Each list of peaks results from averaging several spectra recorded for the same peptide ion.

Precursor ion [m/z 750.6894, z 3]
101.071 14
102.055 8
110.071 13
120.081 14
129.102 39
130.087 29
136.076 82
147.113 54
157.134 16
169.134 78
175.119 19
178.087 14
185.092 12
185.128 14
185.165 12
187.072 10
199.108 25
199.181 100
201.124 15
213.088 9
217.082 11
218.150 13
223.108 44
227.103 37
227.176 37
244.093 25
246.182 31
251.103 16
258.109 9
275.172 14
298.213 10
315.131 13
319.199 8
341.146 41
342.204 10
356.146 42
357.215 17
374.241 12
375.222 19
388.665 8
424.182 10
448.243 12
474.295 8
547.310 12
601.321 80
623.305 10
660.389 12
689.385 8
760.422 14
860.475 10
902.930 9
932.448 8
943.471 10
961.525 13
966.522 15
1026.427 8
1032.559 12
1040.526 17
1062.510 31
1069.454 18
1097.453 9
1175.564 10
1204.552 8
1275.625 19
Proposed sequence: YSPVEGADANALPDQVPEEVK plus a sodium ion in place of a proton (+21.982 Da), site not determined
Probability correct: 0.90
Protein's organism: Escherichia coli
Marked peaks: 101.071 [Imm-Q] | 102.055 [Imm-E] | 129.102 [y1-18] | 130.087 [y1-17] | 136.076 [Imm-Y] | 147.113 [y1] | 223.108 [a2] | 246.182 [y2] | 251.103 [b2] | 258.109 [internal-EGA] | 341.146 [internal-PDQ] | 356.146 [internal-PEE] | 357.215 [y3-18] | 375.222 [y3] | 601.321 [y5] | 943.471 [y8] | 1040.526 [y9] | 1069.454 [a11] | 1097.453 [b11]

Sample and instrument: The sample was obtained from Escherichia coli. How were the ions fragmented? By HCD.